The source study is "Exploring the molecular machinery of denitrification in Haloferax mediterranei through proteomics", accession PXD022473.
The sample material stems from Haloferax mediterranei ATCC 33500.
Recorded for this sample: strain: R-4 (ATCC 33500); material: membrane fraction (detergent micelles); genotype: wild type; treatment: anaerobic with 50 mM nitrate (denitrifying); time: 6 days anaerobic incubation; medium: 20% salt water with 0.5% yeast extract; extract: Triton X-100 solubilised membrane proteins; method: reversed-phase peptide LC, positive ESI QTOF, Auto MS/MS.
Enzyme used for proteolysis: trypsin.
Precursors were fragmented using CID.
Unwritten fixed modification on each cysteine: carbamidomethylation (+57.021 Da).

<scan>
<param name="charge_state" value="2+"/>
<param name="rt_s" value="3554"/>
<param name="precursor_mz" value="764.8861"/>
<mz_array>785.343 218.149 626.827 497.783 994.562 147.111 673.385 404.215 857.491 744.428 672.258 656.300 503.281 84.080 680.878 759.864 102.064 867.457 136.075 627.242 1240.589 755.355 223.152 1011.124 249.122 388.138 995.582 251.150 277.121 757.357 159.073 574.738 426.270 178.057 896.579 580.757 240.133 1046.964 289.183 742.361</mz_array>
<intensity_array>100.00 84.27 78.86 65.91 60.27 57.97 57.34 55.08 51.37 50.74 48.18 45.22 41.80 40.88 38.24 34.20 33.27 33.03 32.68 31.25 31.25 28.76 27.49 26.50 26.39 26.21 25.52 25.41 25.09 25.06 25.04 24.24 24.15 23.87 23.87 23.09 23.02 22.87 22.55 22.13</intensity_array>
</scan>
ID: FEEEHLAGLVDAAK
Probability: 99%
Alternative assignments: none
Modified residues: none; Chemical formula: C68H105N17O23; Theoretical neutral mass: 1527.7569 Da; Error: +0.5 ppm; Bond coverage: 10 of 13; Taxon: Haloferax mediterranei; Residues the ladder does not order: F1-E2, G8-L9
Interpreted peaks:
immonium K-17	84.080
y1	147.111
y2	218.149
internal HL-28	223.152
a2	249.122
internal HL	251.150
b2	277.121
y3	289.183
y4	404.215
y10(2+)	497.783
y5	503.281
y12(2+)	626.827
b5	672.258
y7	673.385
y8	744.428
b6	785.343
y10	994.562
b11	1240.589